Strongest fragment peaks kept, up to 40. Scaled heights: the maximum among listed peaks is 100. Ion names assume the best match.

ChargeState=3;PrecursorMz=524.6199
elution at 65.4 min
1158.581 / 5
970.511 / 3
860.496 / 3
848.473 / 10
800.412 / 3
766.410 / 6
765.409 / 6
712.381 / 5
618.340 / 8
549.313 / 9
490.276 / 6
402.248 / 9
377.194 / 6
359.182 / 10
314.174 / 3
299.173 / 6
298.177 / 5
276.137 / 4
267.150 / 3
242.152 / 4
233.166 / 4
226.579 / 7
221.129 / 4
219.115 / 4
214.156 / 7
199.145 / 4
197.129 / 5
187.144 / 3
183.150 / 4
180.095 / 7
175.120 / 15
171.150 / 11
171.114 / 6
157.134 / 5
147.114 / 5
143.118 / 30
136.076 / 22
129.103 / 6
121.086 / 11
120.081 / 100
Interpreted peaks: 120.081 [imm(F)], 121.086 [imm(F) 13C], 136.076 [imm(Y)], 143.118 [internal-LG-CO], 171.114 [internal-LG], 175.120 [y1], 402.248 [y4], 549.313 [y5], 712.381 [y6], 860.496 [b8]
Hits:
  KAYDVLGLYFGLGR (prob. 90%)
Mods: none | Molecular formula: C75H114N18O19 | Monoisotopic mass: 1570.8508 Da | Share of listed intensity explained: 56% | Cleavages seen: 4 of 13 | Observed mass: 1570.838 Da | Order not fixed by the main ion series: K1-L8, G11-G13

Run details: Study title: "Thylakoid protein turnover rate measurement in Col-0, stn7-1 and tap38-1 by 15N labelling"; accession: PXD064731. The analysed material came from Arabidopsis thaliana. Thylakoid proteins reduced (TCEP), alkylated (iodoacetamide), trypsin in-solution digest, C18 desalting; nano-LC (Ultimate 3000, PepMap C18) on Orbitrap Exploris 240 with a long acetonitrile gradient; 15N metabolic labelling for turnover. Recorded for this sample: strain: Col-0; genotype: wild type; treatment: 15N metabolic labelling. For digestion, trypsin was used. The mass spectrometer used was Orbitrap Exploris 240, with HCD as the fragmentation method.